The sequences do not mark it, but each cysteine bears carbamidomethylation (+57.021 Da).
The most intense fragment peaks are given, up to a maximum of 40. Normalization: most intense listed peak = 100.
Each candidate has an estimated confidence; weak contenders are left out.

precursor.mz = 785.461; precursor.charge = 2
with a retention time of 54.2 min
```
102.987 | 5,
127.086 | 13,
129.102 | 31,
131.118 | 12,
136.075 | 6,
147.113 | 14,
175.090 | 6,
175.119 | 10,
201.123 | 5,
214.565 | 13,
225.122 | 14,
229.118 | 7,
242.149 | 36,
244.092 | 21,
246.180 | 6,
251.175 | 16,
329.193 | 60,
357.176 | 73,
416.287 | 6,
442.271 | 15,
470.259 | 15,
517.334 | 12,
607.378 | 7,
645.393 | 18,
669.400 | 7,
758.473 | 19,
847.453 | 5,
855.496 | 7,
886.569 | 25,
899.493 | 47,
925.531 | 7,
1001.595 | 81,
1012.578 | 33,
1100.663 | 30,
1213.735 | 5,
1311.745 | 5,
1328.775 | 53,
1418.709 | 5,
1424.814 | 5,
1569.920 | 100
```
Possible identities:
* LQDLVDKLQTK(ac)VK (confident)
Calculated mass: 1568.9138 Da; Bonds covered: 11 of 12; Protein match: Myosin-4 (Myh4, Q5SX39); Location: 1868-1880; Protein's organism: Mus musculus
Assigned peaks: 147.113 is y1; 246.180 is y2; 416.287 is y3; 517.334 is y4; 645.393 is y5; 758.473 is y6; 886.569 is y7; 1001.595 is y8; 1100.663 is y9; 607.378 is y10++; 1328.775 is y11; 242.149 is b2; 357.176 is b3; 470.259 is b4; 925.531 is b8; 129.102 is y1-H2O; 1311.745 is y11-NH3; 225.122 is b2-NH3; 1569.920 is parent; 201.123 is DL-CO internal; 229.118 is DL internal; 244.092 is QD internal

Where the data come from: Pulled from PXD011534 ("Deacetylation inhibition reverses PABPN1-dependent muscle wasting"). Sample source (organism): Mus musculus. Recorded for this sample: genotype: PABPN1 knockdown (shRNA); extract: acetyl-lysine peptide enrichment. The proteins underwent trypsin digestion. Data were collected on Q Exactive.